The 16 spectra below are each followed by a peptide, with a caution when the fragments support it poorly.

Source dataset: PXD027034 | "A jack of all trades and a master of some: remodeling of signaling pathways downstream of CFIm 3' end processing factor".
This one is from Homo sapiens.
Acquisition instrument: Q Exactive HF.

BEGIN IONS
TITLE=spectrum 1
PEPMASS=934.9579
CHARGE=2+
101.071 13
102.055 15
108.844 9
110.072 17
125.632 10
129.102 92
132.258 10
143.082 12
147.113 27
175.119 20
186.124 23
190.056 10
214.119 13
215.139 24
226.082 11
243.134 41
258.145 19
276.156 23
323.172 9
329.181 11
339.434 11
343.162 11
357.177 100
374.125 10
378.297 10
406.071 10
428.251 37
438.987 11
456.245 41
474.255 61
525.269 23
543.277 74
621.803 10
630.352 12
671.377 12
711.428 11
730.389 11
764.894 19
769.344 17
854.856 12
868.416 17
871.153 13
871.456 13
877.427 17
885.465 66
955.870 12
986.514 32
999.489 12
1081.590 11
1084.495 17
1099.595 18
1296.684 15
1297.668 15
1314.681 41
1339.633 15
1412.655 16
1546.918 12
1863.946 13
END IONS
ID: unidentified

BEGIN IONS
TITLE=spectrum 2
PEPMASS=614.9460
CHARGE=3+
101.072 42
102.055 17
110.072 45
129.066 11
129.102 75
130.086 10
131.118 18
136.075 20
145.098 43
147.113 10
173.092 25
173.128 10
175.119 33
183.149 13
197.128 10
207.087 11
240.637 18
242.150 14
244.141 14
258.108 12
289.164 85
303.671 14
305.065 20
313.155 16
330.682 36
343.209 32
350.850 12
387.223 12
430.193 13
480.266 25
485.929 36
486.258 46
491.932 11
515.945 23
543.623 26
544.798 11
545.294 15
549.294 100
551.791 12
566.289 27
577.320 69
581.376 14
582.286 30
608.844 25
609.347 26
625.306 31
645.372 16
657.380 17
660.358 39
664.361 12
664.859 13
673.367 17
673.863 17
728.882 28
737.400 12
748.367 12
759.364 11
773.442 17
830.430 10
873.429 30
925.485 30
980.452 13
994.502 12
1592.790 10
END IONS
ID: no peptide assigned

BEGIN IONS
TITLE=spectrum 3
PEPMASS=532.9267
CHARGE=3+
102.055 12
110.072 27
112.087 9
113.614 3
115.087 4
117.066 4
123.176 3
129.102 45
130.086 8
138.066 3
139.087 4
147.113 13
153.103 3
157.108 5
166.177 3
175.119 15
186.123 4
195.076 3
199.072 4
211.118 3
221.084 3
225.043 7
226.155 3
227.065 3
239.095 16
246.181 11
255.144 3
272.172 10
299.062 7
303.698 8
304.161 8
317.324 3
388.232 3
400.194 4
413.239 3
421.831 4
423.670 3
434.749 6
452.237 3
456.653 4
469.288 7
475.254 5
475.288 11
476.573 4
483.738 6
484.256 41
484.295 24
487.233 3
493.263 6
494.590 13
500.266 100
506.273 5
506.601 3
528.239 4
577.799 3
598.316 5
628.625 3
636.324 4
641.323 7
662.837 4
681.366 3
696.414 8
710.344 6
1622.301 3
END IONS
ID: not identified

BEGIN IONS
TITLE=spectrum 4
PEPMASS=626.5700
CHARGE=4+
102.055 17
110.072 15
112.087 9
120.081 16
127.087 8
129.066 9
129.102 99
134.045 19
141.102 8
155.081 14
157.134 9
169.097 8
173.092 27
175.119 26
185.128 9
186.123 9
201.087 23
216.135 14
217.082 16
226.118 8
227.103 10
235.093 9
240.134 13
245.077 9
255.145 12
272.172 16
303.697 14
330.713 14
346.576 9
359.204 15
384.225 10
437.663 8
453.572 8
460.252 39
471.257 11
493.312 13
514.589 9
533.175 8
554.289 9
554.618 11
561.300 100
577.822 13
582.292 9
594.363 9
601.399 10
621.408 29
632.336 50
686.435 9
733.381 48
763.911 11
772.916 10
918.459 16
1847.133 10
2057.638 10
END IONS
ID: KGPPLKTPASKS[Phospho]PSEGQTATTSPR (low, 50%); or KGPPLKT[Phospho]PASKSPSEGQTATTSPR (very low, 30%); or KGPPLKTPAS[Phospho]KSPSEGQTATTSPR (very low, 10%); or KGPPLKTPASKSPS[Phospho]EGQTATTSPR (very low, 10%)
These differ only in where the modification sits.
Source protein: Adenomatous polyposis coli protein (APC, P25054)
What each peak is under the best match: 102.055 -> Imm-E, 112.087 -> Imm-R-NH3, 127.087 -> GP-CO internal, 155.081 -> GP internal, 169.097 -> b2-NH3+, 173.092 -> TA internal, 175.119 -> y1+, 186.123 -> b2+, 216.135 -> SK internal, 217.082 -> SE internal, 255.145 -> y2-NH3+, 272.172 -> y2+, 359.204 -> y3+, 384.225 -> PASK internal, 460.252 -> y4+, 493.312 -> b5+, 561.300 -> y5+, 621.408 -> b6+, 632.336 -> y6+, 733.381 -> y7+, 772.916 -> b16-H3PO4++, 918.459 -> y9+

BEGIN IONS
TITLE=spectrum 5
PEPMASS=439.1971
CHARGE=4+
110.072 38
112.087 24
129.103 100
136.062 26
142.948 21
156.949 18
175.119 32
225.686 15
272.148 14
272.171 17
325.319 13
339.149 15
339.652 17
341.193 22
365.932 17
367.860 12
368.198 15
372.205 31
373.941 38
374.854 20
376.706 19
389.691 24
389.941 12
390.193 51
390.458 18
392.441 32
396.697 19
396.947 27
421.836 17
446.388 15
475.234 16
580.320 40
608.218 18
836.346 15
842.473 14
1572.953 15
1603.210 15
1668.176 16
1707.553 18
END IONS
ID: no reliable match

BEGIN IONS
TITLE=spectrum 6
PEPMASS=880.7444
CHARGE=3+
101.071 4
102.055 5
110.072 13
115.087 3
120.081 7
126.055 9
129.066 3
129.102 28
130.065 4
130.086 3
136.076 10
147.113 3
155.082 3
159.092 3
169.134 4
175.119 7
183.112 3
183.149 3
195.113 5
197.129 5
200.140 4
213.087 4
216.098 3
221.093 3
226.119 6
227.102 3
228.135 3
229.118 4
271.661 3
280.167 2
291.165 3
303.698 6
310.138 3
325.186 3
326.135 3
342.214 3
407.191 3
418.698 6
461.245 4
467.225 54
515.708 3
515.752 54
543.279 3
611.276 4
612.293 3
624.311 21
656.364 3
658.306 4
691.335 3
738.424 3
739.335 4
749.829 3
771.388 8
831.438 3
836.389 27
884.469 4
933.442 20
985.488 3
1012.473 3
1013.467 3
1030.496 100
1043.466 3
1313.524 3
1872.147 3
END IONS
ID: none found

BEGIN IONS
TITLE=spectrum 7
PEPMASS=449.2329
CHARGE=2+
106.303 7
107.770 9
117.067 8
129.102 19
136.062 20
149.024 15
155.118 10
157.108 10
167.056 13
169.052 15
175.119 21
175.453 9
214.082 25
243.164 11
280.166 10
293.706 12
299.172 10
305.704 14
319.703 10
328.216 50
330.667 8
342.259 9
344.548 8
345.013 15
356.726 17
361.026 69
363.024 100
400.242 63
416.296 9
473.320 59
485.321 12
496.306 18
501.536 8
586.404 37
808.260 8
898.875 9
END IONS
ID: SGS[Phospho]LGKIR (high, 98%)
Modifications: phosphorylation on S3
Calculated mass: 896.4481 Da
Source protein: Kinesin light chain 4 (KLC4, Q9NSK0)
What each peak is: 117.067 -> a2+, 157.108 -> y1-H2O+, 175.119 -> y1+, 214.082 -> b3-H3PO4+, 293.706 -> y5++, 328.216 -> y6-H3PO4++, 356.726 -> y7-H3PO4++, 400.242 -> precursor-H3PO4++, 416.296 -> y3+, 473.320 -> y4+, 586.404 -> y5+

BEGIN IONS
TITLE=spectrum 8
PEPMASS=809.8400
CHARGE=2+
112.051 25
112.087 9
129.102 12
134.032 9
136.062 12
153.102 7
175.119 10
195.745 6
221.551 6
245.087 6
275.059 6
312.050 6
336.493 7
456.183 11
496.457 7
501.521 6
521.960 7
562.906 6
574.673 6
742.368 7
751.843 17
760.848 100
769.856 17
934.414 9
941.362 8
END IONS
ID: none found

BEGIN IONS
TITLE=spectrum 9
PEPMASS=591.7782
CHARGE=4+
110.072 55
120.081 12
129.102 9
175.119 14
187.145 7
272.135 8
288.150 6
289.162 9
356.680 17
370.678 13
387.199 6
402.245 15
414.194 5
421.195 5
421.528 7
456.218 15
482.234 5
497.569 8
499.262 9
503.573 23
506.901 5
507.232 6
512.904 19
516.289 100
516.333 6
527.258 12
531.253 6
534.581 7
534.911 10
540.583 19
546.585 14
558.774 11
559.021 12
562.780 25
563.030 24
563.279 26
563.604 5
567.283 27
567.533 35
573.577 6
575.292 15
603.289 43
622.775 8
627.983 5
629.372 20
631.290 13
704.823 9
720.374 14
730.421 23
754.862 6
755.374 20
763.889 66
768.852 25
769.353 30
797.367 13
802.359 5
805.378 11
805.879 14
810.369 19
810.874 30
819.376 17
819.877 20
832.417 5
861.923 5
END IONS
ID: RTES[Phospho]FHSYRDFQTINLNR (fairly high, 90%); or RT[Phospho]ESFHSYRDFQTINLNR (very low, 10%)
These differ only in where the modification sits.
Modifications: phosphorylation on S4
Calculated mass: 2363.0808 Da
Source protein: BTB/POZ domain-containing protein KCTD3 (KCTD3, Q9Y597)
What each peak is under the best match: 110.072 -> Imm-H, 120.081 -> Imm-F, 175.119 -> y1+, 272.135 -> y2-NH3+, 289.162 -> y2+, 370.678 -> b6-H3PO4++, 387.199 -> b3+, 402.245 -> y3+, 414.194 -> b7-H3PO4++, 456.218 -> b4-H3PO4+, 499.262 -> y4-NH3+, 516.289 -> y4+, 567.283 -> precursor-H3PO4++++, 567.533 -> precursor-H3PO4++++ isotope, 603.289 -> b5-H3PO4+, 629.372 -> y5+, 631.290 -> b10-H3PO4++, 704.823 -> b11-H3PO4++, 720.374 -> y11++, 730.421 -> y6+, 755.374 -> y12-NH3++, 763.889 -> y12++, 768.852 -> b12-H3PO4++, 769.353 -> b12-H3PO4++ isotope, 819.376 -> b13-H3PO4++, 819.877 -> b13-H3PO4++ isotope, 832.417 -> y13++

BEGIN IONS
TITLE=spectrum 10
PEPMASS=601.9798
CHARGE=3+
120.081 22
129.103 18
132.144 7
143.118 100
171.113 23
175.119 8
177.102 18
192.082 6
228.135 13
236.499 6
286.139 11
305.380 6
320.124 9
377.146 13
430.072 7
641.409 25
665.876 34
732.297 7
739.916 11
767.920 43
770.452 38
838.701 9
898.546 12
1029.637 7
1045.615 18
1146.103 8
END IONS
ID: not identified

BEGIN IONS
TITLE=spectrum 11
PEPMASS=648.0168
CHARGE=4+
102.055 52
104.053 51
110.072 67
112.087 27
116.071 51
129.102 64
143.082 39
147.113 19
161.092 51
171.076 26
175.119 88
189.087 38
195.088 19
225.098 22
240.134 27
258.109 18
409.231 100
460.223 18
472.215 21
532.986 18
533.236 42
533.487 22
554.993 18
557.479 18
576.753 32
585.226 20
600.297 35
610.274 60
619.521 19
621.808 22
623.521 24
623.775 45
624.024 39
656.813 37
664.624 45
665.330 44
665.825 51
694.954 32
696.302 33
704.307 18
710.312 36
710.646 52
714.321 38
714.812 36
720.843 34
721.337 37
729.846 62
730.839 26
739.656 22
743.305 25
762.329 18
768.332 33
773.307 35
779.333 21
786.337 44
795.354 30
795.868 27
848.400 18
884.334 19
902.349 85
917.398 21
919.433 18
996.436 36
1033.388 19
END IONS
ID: none found

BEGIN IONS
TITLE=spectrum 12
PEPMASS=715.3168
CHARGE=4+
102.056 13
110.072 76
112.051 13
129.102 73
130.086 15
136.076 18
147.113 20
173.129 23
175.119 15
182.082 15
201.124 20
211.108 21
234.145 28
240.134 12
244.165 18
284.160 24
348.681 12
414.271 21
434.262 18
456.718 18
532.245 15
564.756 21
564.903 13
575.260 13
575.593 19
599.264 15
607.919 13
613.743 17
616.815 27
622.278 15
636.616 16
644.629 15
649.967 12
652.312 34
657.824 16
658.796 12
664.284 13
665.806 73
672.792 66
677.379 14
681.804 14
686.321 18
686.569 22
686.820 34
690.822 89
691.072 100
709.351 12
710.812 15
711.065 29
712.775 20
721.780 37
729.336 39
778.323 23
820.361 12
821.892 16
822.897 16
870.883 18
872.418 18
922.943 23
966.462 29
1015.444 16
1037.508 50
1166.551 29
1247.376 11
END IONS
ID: RQRGS[Phospho]ETDTDSEIHESASDKDSLSK (fairly high, 95%)
Modifications: phosphorylation on S5
Calculated mass: 2857.2363 Da
Source protein: Protein PRRC2C (PRRC2C, Q9Y520)
What each peak is: 102.056 -> Imm-E, 110.072 -> Imm-H, 129.102 -> y1-H2O+, 130.086 -> y1-NH3+, 147.113 -> y1+, 173.129 -> SL-CO internal, 201.124 -> SL internal, 234.145 -> y2+, 284.160 -> b5-H3PO4++, 348.681 -> b6-H3PO4++, 434.262 -> y4+, 456.718 -> b8-H3PO4++, 564.756 -> b10-H3PO4++, 564.903 -> b14+++, 607.919 -> b15+++, 613.743 -> b10++, 652.312 -> y12++, 672.792 -> b12-H3PO4++, 677.379 -> y6+, 690.822 -> precursor-H3PO4++++, 691.072 -> precursor-H3PO4++++ isotope, 710.812 -> precursor-H2O++++, 711.065 -> precursor-NH3++++, 712.775 -> b12-H2O++, 721.780 -> b12++, 729.336 -> b13-H3PO4++, 778.323 -> b13++, 1037.508 -> y10+, 1166.551 -> y11+

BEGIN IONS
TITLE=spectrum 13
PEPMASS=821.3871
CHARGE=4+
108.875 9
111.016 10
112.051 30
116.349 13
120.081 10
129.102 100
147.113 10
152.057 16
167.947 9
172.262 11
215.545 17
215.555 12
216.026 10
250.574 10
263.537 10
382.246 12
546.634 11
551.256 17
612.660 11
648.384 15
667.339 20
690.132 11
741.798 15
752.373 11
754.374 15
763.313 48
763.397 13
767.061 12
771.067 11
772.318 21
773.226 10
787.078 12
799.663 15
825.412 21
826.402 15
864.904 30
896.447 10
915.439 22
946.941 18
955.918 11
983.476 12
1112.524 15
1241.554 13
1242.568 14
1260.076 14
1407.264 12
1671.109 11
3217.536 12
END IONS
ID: none found

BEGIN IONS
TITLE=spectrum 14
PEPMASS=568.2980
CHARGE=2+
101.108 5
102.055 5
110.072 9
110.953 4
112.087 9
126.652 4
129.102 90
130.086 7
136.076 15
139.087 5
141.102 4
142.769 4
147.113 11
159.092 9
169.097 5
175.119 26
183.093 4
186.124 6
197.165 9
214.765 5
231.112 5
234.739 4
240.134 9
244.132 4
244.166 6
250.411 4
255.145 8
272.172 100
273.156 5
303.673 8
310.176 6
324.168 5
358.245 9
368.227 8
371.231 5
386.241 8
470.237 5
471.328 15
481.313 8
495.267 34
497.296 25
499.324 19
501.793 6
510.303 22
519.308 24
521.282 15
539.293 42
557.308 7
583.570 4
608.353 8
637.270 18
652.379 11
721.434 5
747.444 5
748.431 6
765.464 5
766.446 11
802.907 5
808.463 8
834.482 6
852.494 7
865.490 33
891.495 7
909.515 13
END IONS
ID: unidentified

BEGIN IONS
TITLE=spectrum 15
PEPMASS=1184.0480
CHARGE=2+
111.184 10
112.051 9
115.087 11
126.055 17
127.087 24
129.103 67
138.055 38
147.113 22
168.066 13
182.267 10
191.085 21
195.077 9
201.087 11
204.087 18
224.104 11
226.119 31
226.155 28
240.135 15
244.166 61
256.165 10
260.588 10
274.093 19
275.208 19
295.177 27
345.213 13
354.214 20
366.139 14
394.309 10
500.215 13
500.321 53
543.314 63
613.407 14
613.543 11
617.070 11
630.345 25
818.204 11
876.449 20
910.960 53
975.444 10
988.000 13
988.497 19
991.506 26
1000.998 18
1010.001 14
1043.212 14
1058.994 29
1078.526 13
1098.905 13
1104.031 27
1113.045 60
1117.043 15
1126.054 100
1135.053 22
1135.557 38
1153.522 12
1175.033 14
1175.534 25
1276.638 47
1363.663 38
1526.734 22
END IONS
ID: YSPTS[Phospho]PKYSPTSPTYSPTTPK (fairly high, 90%); or YSPT[Phospho]SPKYSPTSPTYSPTTPK (very low, 5%)
These differ only in where the modification sits.
Modifications: phosphorylation on S5
Calculated mass: 2366.0719 Da
Source protein: DNA-directed RNA polymerase II subunit RPB1 (POLR2A, P24928)
What each peak is under the best match: 129.103 -> y1-H2O+, 147.113 -> y1+, 226.155 -> y2-H2O+, 244.166 -> y2+, 345.213 -> y3+, 543.314 -> y5+, 630.345 -> y6+, 876.449 -> y16++, 910.960 -> y17-H3PO4++, 991.506 -> y9+, 1010.001 -> y19-H3PO4++, 1058.994 -> y19++, 1078.526 -> y10+, 1135.053 -> precursor-H3PO4++, 1135.557 -> precursor-H3PO4++ isotope, 1175.033 -> precursor-H2O++, 1175.534 -> precursor-NH3++, 1276.638 -> y12+, 1363.663 -> y13+, 1526.734 -> y14+

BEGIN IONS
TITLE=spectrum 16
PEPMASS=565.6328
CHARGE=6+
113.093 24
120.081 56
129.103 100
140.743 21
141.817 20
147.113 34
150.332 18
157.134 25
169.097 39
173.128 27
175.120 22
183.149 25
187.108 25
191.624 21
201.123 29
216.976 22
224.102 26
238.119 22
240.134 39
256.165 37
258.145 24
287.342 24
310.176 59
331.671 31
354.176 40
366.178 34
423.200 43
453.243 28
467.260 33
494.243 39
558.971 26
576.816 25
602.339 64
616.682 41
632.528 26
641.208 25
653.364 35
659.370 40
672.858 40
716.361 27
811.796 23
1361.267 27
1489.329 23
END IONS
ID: unidentified